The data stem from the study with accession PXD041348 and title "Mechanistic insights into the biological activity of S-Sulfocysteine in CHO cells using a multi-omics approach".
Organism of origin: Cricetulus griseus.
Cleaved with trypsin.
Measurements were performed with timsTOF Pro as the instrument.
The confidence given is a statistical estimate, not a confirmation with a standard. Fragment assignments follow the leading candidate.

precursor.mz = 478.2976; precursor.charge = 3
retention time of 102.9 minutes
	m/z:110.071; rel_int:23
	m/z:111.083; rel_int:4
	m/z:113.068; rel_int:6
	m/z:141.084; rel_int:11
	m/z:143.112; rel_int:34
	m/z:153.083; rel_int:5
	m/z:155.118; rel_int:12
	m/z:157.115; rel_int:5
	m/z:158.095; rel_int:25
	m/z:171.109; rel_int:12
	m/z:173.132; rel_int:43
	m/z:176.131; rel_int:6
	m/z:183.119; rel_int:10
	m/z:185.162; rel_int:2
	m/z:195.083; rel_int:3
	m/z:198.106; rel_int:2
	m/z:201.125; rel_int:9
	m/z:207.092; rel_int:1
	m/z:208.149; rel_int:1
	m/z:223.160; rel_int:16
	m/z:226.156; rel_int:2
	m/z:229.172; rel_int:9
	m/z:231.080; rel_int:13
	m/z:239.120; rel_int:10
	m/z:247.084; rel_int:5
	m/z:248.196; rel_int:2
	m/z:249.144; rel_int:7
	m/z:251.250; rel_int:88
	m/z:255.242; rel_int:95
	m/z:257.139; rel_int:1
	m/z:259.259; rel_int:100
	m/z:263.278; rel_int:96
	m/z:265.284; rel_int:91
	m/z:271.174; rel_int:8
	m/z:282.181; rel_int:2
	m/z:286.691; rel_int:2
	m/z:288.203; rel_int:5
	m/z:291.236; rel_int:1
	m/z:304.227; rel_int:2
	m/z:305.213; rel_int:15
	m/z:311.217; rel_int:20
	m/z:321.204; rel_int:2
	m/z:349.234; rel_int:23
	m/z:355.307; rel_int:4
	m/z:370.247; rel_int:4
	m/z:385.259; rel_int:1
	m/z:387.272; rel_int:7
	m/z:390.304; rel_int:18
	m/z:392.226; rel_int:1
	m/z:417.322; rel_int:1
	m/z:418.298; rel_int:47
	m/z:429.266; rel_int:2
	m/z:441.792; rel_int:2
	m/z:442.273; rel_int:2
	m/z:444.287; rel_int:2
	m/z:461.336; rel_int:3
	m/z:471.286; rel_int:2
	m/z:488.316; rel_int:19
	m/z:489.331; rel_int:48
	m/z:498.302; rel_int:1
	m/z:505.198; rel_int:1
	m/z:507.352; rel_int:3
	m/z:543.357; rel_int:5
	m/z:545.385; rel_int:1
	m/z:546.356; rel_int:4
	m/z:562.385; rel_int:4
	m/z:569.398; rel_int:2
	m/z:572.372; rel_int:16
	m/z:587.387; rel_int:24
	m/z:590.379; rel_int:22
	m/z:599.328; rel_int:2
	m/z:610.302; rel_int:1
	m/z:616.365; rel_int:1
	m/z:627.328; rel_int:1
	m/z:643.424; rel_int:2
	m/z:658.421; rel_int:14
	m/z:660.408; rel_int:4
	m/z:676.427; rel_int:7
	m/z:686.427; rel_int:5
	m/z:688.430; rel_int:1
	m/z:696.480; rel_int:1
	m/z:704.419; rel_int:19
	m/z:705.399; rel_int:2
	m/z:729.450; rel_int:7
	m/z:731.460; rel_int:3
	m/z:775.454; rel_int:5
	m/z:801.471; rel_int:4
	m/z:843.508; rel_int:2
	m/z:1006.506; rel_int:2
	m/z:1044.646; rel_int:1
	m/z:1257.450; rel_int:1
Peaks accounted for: b2 at 489.33, b1 at 418.30, y1-NH3 at 158.10, y5 at 587.39, b3 at 590.38, b4 at 704.42, y4 at 488.32, a1 at 390.30, b3-H2O at 572.37, intact tag at 305.21, y6 at 658.42, y2-NH3 at 271.17, a4 at 676.43, y7 at 729.45, y3 at 387.27, y2 at 288.20, b5 at 775.45, b4-H2O at 686.43, a3 at 562.39, y3-NH3 at 370.25, a2 at 461.34, y8 at 843.51, y4-NH3 at 471.29, y6-NH3^2 at 321.20
Candidate: (+304.21)-LATNAAVTVLR
Confidence in the match: high, 99%
Also possible: none
Modifications: a TMTpro tag on the N-terminus
Calculated monoisotopic mass: 1431.8734 Da
Precursor mass error: -1.7 ppm
Share of listed intensity explained: 28%
Bonds covered: 9 of 10
Observed mass: 1431.871 Da